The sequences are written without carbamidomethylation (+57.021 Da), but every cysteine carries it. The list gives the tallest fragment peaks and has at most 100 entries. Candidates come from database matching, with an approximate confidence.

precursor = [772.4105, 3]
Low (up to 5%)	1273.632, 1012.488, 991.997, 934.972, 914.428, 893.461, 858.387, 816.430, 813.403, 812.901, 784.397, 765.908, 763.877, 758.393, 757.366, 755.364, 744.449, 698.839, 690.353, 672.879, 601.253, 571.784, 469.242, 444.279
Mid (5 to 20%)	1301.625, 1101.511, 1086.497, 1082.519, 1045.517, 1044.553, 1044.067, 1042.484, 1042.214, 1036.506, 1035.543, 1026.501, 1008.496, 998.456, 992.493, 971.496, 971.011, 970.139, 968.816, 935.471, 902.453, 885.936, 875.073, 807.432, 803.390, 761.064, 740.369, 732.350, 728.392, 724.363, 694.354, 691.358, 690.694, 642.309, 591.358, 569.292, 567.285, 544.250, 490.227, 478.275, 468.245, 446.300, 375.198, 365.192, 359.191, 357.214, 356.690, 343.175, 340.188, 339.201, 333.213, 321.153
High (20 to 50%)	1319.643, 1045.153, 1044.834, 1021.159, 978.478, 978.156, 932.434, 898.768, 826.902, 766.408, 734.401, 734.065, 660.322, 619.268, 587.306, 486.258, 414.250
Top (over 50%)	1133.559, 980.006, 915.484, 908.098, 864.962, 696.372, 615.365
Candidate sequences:
- DLKETPTGEDAREGLSAVISVK, 0.99
Modified residues: none
Elemental formula: C98H167N27O37
Monoisotopic mass: 2314.2016 Da
Precursor error: +3.5 ppm
Share of listed intensity explained: 45%
Bonds covered: 12 of 21
Source protein: DNA gyrase subunit B (gyrB, O33367)
Neutral mass: 2314.210 Da
Peak labels: 333.213 [y3], 339.201 [b3-H2O], 340.188 [b3-NH3], 343.175 [DAR internal], 357.214 [b3], 359.191 [KET internal], 446.300 [y4], 468.245 [b4-H2O], 486.258 [b4], 569.292 [b5-H2O], 587.306 [b5], 615.365 [y12++], 672.879 [y13++], 696.372 [y20+++], 728.392 [y14-H2O++], 734.065 [y21+++], 734.401 [y21+++ isotope], 765.908 [y15++], 766.408 [precursor-H2O+++], 807.432 [y16-H2O++], 816.430 [y16++], 864.962 [y17++], 885.936 [b17++], 915.484 [y18++], 935.471 [b18++], 971.011 [y19-H2O++], 971.496 [y19-NH3++], 980.006 [y19++], 991.997 [b19++], 1035.543 [y20-NH3++], 1044.067 [y20++], 1086.497 [b10]

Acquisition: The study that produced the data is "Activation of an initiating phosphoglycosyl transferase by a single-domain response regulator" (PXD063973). Organism(s): Myxococcus xanthus DK 1622. Proteins were cut into peptides with trypsin. Note that the data were acquired on Orbitrap Exploris 480 with HCD fragmentation.